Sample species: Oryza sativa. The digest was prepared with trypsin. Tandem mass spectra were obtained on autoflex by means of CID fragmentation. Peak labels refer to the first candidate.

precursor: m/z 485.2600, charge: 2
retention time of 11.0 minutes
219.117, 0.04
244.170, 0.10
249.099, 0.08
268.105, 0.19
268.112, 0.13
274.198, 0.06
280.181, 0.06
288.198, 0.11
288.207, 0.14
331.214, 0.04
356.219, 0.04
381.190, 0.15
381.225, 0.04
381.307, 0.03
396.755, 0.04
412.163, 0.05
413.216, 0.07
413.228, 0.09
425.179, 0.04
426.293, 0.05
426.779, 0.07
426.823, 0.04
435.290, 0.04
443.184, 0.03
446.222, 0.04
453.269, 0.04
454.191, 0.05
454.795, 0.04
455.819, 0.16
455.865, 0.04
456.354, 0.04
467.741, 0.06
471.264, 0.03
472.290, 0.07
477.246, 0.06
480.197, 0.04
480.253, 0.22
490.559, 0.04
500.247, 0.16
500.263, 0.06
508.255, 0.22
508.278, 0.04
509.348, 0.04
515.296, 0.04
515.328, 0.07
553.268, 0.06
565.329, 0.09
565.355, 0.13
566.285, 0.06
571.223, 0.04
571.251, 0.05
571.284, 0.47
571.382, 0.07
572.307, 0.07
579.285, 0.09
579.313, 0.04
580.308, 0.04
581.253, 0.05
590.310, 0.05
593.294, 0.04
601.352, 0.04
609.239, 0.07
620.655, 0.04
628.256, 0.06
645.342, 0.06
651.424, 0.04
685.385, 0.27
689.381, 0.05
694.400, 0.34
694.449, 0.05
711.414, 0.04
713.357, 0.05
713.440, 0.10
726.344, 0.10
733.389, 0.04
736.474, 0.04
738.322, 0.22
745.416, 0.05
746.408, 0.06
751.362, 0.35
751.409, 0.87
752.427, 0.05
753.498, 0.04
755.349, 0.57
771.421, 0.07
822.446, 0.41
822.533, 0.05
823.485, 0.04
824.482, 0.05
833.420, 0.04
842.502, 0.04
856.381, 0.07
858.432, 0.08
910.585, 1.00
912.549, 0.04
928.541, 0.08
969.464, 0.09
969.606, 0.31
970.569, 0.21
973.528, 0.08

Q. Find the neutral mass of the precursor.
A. First m/z − 1.00728, then × 2: 968.505 Da.

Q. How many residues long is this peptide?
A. Residues: 9.

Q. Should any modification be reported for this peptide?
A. Negative.

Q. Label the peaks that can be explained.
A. y2+ at 244.170 | y3+ at 381.225 | y5+ at 565.355 | y6+ at 694.400 | y7+ at 751.409 | y8+ at 822.446 | b2+ at 219.117 | b7+ at 726.344 | y7-H2O+ at 733.389 | b5-H2O+ at 500.247 | b6-H2O+ at 571.284

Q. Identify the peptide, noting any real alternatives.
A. FAGELAHPK (95%)

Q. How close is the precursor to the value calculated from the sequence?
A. With a calculated m/z of 485.2613, the error comes to -2.6 ppm.

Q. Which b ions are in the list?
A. b2 and b7.